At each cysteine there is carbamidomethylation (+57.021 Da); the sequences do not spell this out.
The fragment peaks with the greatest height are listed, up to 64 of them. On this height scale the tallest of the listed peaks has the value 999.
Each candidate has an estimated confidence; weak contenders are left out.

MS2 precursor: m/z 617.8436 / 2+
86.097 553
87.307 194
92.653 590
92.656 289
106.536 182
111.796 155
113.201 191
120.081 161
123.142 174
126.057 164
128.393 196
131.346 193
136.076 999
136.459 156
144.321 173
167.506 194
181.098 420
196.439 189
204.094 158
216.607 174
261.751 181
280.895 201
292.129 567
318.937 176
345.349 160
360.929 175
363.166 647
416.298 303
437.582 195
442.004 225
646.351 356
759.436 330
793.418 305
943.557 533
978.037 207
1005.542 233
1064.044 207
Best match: YQAILDDLRK
Reliability: confident
Chemical formula: C55H91N15O17
Share of listed intensity explained: 41%
Bonds covered: 5 of 9
Source protein: Keratin 18a, tandem duplicate 1 (LOC115585319, A0A671U6B7)
Residues: 130-139
Species: Sparus aurata
Residues whose order the peaks leave open: Y1-Q2, L8-K10
Explained peaks: 416.298: y3 | 646.351: y5 | 759.436: y6 | 943.557: y8 | 292.129: b2 | 363.166: b3 | 86.097: immonium L/I | 136.076: immonium Y

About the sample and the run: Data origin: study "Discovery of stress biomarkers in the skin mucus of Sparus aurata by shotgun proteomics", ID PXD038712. The sample material stems from Sparus aurata. Experimental condition: material: skin mucus; treatment: hypoxia. Proteins were subjected to digestion with trypsin. Acquisition instrument: Q Exactive.